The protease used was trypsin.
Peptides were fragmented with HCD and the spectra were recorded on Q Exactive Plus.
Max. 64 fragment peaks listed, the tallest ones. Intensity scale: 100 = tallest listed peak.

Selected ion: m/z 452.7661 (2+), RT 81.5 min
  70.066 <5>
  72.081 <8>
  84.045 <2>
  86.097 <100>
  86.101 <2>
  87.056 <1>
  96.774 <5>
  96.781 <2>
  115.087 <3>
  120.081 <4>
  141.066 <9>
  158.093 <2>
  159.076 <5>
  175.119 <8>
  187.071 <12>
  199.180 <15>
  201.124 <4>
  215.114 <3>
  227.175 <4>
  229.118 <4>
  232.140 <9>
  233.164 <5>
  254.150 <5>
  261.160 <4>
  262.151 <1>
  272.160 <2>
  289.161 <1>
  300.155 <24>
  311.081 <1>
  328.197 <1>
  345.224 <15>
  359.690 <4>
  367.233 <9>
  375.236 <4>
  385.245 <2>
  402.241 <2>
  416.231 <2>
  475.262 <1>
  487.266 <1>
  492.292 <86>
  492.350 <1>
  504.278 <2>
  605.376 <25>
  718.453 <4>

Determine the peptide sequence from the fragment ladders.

A neutral mass of 903.518 Da follows from the precursor at m/z 452.7661 with charge 2+.

Take water plus a proton (19.018) as the start and read the y series from the C-terminus:
y1 175.119: +156.101 = R
y2 232.140: +57.021 = G
y3 345.224: +113.084 = L/I
y4 492.292: +147.068 = F
y5 605.376: +113.084 = L/I
y6 718.453: +113.077 = L/I
Delta (MH+ - last y): 186.07 = tentatively W, or A + D, or E + G, order unknown

The b series is read from the N-terminus and starts from a proton (1.007):
b? 187.071: +186.064 = tentatively W, or A + D, or E + G, order unknown
b? 300.155: +113.084 = L/I

So far the sequence reads <gap 186.064>LLFLGR, with masses in place of the unread parts. I and L are not distinguished.

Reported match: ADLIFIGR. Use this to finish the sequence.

AD weighs 186.064, for the gap of 186.064.
Calculated mass 903.518 Da; observed 903.518 Da.

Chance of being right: 0.99
Assignments: 86.097 is imm. L/I; 120.081 is imm. F; 158.093 is y1-NH3; 159.076 is a2; 175.119 is y1; 187.071 is b2; 199.180 is internal LI-CO; 201.124 is internal DL-CO; 215.114 is y2-NH3; 227.175 is internal LI; 229.118 is internal DL; 232.140 is y2; 233.164 is internal IF-CO; 261.160 is internal IF; 272.160 is a3; 300.155 is b3; 328.197 is y3-NH3; 345.224 is y3; 475.262 is y4-NH3; 492.292 is y4; 605.376 is y5; 718.453 is y6